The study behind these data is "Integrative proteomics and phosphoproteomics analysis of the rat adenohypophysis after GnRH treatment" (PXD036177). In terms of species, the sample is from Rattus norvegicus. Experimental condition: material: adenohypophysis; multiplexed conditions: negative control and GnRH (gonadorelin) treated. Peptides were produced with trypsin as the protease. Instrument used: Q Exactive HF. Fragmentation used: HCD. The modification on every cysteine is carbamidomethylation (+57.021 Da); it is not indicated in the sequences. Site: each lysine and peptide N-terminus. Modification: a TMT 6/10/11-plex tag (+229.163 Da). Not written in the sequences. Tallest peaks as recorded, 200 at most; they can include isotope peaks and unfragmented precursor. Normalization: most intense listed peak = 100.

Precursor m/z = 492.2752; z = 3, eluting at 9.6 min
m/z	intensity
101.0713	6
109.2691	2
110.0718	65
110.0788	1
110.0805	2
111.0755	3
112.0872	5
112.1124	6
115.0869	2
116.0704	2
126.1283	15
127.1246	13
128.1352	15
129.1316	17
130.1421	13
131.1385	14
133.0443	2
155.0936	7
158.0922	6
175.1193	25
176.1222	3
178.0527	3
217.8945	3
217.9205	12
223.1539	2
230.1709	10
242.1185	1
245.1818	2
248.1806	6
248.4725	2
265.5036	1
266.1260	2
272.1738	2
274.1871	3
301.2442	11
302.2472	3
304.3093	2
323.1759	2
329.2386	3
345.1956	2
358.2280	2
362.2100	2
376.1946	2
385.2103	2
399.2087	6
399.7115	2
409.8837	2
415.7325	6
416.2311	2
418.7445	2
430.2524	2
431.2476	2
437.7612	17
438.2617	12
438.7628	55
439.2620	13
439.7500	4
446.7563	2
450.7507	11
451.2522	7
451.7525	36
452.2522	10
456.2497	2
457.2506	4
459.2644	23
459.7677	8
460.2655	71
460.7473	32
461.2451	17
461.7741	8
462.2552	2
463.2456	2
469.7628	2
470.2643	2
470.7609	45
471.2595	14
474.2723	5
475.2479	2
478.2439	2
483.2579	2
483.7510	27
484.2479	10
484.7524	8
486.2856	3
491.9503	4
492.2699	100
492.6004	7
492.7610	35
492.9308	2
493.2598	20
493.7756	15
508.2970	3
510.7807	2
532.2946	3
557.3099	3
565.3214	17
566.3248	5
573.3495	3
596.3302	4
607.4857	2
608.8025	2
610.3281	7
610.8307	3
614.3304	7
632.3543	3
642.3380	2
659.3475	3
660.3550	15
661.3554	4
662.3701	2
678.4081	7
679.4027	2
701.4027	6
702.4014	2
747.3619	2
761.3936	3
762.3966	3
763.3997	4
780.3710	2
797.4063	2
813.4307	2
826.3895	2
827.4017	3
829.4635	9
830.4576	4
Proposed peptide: NSTQHLGPVHR, probability 98%
Mods: only the fixed ones
Elemental formula: C60[13C]4H104N21[15N]O18
Precursor mass error: +2.3 ppm
Intensity explained: 26%
Cleavages seen: 7 of 10
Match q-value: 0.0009
Protein's organism: Rattus norvegicus
Precursor neutral mass: 1473.804 Da
Fragment ions:
- 101.0713: immonium Q
- 110.0718: immonium H
- 111.0755: immonium H 13C
- 112.0872: immonium R-NH3
- 126.1283: reporter ion
- 127.1246: reporter ion
- 128.1352: reporter ion
- 129.1316: reporter ion
- 130.1421: reporter ion
- 131.1385: reporter ion
- 158.0922: y1-NH3
- 175.1193: y1
- 176.1222: y1 13C
- 230.1709: tag ion
- 399.2087: b5++
- 399.7115: b5++ 13C
- 431.2476: b2
- 475.2479: b7-H2O++
- 508.2970: y4
- 532.2946: b3
- 557.3099: y10-H2O++
- 565.3214: y5
- 566.3248: y5 13C
- 632.3543: a4
- 642.3380: b4-H2O
- 660.3550: b4
- 661.3554: b4 13C
- 678.4081: y6
- 780.3710: b5-NH3
- 797.4063: b5